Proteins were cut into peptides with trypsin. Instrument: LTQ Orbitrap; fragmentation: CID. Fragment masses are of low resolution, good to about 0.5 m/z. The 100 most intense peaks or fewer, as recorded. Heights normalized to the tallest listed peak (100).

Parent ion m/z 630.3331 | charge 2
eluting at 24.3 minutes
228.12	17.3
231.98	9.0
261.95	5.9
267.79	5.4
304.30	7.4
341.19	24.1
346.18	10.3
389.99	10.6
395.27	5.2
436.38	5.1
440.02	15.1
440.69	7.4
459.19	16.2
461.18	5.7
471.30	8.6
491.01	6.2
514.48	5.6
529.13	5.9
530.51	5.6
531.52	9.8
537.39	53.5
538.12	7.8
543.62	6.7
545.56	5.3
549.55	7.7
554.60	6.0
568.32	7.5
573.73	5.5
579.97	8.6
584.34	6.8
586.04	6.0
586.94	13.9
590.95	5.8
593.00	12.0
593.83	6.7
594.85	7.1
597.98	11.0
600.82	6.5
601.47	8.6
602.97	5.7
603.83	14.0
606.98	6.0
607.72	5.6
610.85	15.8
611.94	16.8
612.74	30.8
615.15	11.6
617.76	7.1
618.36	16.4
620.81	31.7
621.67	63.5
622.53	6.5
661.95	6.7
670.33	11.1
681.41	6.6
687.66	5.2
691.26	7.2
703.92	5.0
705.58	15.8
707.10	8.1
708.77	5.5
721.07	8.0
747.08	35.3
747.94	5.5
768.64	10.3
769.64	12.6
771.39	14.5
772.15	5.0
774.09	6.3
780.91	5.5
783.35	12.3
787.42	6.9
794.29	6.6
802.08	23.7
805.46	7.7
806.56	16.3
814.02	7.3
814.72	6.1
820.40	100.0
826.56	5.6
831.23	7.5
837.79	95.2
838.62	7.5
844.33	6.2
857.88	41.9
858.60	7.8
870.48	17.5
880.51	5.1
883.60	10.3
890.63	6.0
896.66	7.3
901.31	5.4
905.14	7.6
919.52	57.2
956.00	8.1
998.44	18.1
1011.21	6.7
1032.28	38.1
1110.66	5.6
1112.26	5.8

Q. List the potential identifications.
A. INIVDSSNIER
Certainty: very strong
Other contenders: none

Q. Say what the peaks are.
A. 304.30 [y2]; 531.52 [y4]; 618.36 [y5]; 705.58 [y6]; 820.40 [y7]; 919.52 [y8]; 1032.28 [y9]; 228.12 [b2]; 341.19 [b3]; 537.39 [b5-H2O]; 621.67 [p-H2O(2+)]